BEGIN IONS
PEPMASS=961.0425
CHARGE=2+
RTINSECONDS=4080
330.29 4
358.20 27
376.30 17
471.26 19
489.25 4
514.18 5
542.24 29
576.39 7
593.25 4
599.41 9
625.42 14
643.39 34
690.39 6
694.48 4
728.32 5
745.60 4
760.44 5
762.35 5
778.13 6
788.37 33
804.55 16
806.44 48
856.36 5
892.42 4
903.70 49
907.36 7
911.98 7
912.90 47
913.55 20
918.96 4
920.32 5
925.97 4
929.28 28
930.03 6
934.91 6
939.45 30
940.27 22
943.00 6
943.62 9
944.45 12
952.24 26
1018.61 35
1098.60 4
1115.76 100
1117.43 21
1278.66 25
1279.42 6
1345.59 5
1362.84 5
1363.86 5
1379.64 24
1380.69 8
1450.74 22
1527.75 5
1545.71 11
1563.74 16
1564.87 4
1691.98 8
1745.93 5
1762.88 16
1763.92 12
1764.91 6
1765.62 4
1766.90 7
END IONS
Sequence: (+229.16)-QLATYPDVNNSIK(+229.16) - very strong, 99%
Molecular formula: C80[13C]8H143N19[15N]2O26; Precursor error: -0.9 ppm; Matched intensity: 65%; Bond coverage: 12 of 12; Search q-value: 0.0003; Protein match: Vacuolar protein sorting-associated protein 26A (VPS26A, O75436); Residues: 153-165; Protein's organism: Homo sapiens; Observed mass: 1920.070 Da; Order not shown by the fragments: none
Labelled peaks:
376.30 y1
489.25 y2
576.39 y3
690.39 y4
804.55 y5
903.70 y6
1018.61 y7
1115.76 y8
1278.66 y9
1379.64 y10
1450.74 y11
1563.74 y12
358.20 b1
471.26 b2
542.24 b3
643.39 b4
806.44 b5
1117.43 b8
1345.59 b10
1545.71 b12
1098.60 y8-NH3
1362.84 y10-NH3
625.42 b4-H2O
788.37 b5-H2O
1527.75 b12-H2O
330.29 a1
514.18 a3
952.24 precursor-H2O++
1363.86 y10-NH3 iso1
1380.69 y10 iso1
1564.87 y12 iso1

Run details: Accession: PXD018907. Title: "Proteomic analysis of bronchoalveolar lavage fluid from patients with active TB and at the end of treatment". The biological source of the sample is Homo sapiens. Recorded for this sample: material: bronchoalveolar lavage fluid supernatant; mixed groups: active TB pretreatment and end of treatment in one TMT set; extract: albumin and IgG depleted, C18 StageTip fractionated peptides; fraction: fraction 5. Proteins were proteolysed with trypsin. The instrument in this experiment was Orbitrap Fusion Lumos; ions were fragmented by CID. Fragment masses are of low resolution, good to about 0.5 m/z.